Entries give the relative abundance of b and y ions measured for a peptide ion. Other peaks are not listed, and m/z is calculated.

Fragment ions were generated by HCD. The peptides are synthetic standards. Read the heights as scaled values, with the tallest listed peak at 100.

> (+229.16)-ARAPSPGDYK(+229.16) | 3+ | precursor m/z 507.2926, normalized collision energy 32
229.158, 5 b2++
264.676, 5 b3++
270.173, 1 y2++
313.203, 2 b4++
356.719, 13 b5++
376.276, 12 y1
404.724, 32 y5++
433.756, 3 b7++
457.308, 2 b2
491.269, 100 b8++
532.285, 1 y8++
539.339, 56 y2
572.801, 2 b9++
610.335, 1 y9++
654.366, 10 y3
711.387, 17 y4
808.440, 22 y5
895.472, 4 y6
981.531, 4 b8
992.525, 4 y7
1063.562, 1 y8

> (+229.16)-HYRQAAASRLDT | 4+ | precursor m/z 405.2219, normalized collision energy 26
120.066, 15 y1
184.118, 4 b1++
235.092, 2 y2
272.156, 7 b4+++
295.835, 34 b5+++
319.514, 26 b6+++
343.193, 3 b7+++
343.700, 4 b3++
367.229, 2 b1
407.730, 11 b4++
424.237, 19 b9+++
443.248, 66 b5++
461.932, 4 b10+++
478.767, 51 b6++
500.274, 100 b11+++
504.278, 3 y4
514.285, 6 b7++
591.310, 28 y5
662.347, 30 y6
733.384, 3 y7

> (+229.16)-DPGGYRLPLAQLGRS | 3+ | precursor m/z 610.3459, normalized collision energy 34
106.050, 1 y1
319.172, 2 y3
345.197, 55 b1
421.248, 5 y8++
432.257, 2 y4
438.232, 20 b6++
494.774, 5 b7++
499.271, 3 b3
543.301, 1 b8++
556.293, 9 b4
560.315, 3 y5
599.843, 6 b9++
631.352, 7 y6
635.361, 9 b10++
637.372, 1 y11++
694.394, 1 y13++
699.391, 32 b11++
719.356, 3 b5
742.920, 100 y14++
744.436, 10 y7
755.933, 4 b12++
784.443, 5 b13++
841.489, 21 y8
954.573, 7 y9

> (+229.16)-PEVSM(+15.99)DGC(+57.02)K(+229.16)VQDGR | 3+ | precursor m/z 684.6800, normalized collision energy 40
175.119, 12 y1
232.140, 100 y2
347.167, 5 y3
456.266, 29 b2
466.280, 3 y6++
475.226, 4 y4
546.295, 2 y7++
555.334, 16 b3
574.294, 7 y5
574.806, 54 y8++
632.319, 3 y9++
642.366, 11 b4
739.873, 1 b9++
789.401, 2 b5
904.428, 2 b6
910.950, 1 b12++
1148.604, 7 y8
1263.631, 2 y9

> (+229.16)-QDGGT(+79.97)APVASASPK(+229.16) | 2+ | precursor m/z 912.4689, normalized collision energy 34
358.229, 17 b1
376.276, 13 y1
473.256, 42 b2
473.328, 100 y2
530.277, 7 b3
560.361, 26 y3
587.299, 9 b4
631.398, 11 y4
718.430, 16 y5
789.467, 19 y6
888.535, 2 y7
985.588, 38 y8
1056.625, 23 y9
1351.682, 3 y12

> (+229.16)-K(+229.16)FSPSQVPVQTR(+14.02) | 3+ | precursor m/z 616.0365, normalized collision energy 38
189.135, 41 y1
290.182, 4 y2
294.218, 9 b1++
307.685, 11 y5++
367.752, 15 b2++
411.268, 48 b3++
418.241, 9 y3
503.310, 23 b5++
513.291, 3 y9++
517.309, 5 y4
567.340, 100 b6++
587.428, 5 b1
614.362, 90 y5
616.874, 71 b7++
665.400, 4 b8++
713.430, 15 y6
714.934, 7 b9++
734.497, 4 b2
778.964, 2 b10++
821.529, 6 b3
829.488, 3 b11++
841.489, 6 y7
928.521, 11 y8
1005.613, 3 b5
1025.574, 22 y9
1112.606, 7 y10
1133.672, 6 b6
1232.740, 5 b7
1259.674, 7 y11

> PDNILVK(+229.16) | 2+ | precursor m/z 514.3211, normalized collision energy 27
213.087, 18 b2
327.130, 64 b3
376.276, 66 y1
440.214, 48 b4
475.344, 93 y2
553.298, 21 b5
588.428, 100 y3
652.366, 6 b6
701.512, 11 y4
815.555, 9 y5
930.582, 5 y6